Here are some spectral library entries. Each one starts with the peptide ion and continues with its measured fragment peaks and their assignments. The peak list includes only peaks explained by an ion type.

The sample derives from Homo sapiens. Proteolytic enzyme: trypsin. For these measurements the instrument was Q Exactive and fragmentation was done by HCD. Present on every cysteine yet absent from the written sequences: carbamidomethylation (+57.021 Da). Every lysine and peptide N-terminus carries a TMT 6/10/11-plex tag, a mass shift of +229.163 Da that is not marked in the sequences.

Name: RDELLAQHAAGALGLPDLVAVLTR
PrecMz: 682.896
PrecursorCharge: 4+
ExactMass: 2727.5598
x: [175.1188,213.0870,326.1714,398.2255,421.9045,464.5908,488.2702,488.3186,496.2761,528.3052,544.9709,559.3560,596.8348,632.3527,658.4247,660.4095,667.8715,696.3826,731.9030,771.5079,788.4412,816.9531,886.5323,983.5851,1055.6024]
RelativeIntensity: [25,50,39,39,32,85,25,28,17,76,15,100,63,52,55,22,28,87,54,39,21,77,28,73,35]
assignment: ["y1","PD internal","LPD internal","b8+++","b9+++","b11+++","b12+++","y4","PDLVA internal","b7++","b14+++","y5","b8++","b9++","y6","y13-H2O++","b10++","b11++","b12++","y7","b13++","b14++","y8","y9","b7"]
Chance of being right: 99%

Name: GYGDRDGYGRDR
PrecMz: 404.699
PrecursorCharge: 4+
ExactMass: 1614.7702
x: [136.0757,158.0923,175.1188,230.1700,259.1966,287.1913,290.1459,332.1652,362.1798,419.6924,422.2594,447.2202,450.2549,475.7295,486.2418,489.2305,507.2758,575.2546,622.3031]
RelativeIntensity: [100,12,60,68,9,41,16,13,79,21,15,23,28,24,29,11,18,19,23]
assignment: ["Y immonium","y1-NH3","y1","tag ion","a1","b1","y2","y8+++","y6++","y7++","a2","b6++","b2","b7++","y4-NH3","y8-NH3++","b3","y10-NH3++","b4"]
Chance of being right: 99%

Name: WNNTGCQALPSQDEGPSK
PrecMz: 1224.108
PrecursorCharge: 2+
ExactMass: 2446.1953
x: [230.1696,376.2754,388.2534,416.2477,530.2912,560.3604,617.3810,644.3339,717.3859,728.4126,745.3743,746.4260,861.4503,934.4356,962.4305,1016.4719,1076.5446,1090.4906,1133.5342,1144.5021,1155.5790,1161.5280,1173.5913,1215.5873,1274.6144,1286.6802]
RelativeIntensity: [69,19,9,19,18,27,62,17,5,10,5,47,22,10,10,7,8,37,7,7,8,73,100,6,49,8]
assignment: ["tag ion","y1","a1","b1","b2","y3","y4","b3","a4","y5-H2O","b4","y5","y6","a6","b6","y17++","y8","b7","a8","b8-NH3","y9-H2O","b8","y9","p-NH3++","b9","y10"]
Chance of being right: 99%

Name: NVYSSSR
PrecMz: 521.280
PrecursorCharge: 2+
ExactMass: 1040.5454
x: [136.0757,158.0924,175.1190,230.1702,245.1241,316.2184,332.1569,344.2130,415.2868,419.1897,436.2144,443.2817,512.2743,599.2783,606.3459,675.3693,693.3774,698.3472,762.4025,780.4127]
RelativeIntensity: [53,52,91,85,35,14,14,97,41,19,16,100,23,37,59,23,46,18,22,24]
assignment: ["Y immonium","y1-NH3","y1","tag ion","y2-NH3","a1","y3-NH3","b1","a2","y4-NH3","y4","b2","p-H2O++","y5","b3","b4-H2O","b4","y6","b5-H2O","b5"]
Chance of being right: 99%

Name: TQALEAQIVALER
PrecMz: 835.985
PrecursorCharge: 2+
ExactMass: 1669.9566
x: [175.1189,230.1700,303.2229,331.2172,459.2761,530.3139,643.3889,772.4350,843.4741,899.5332,971.5370,1028.5737,1084.6178,1141.6564,1212.6968,1340.7490]
RelativeIntensity: [36,100,10,17,17,15,7,22,19,12,36,12,15,9,17,9]
assignment: ["y1","tag ion","a1","b1","b2","b3","b4","b5","b6","y8","b7","y9","b8","y10","y11","y12"]
Chance of being right: 99%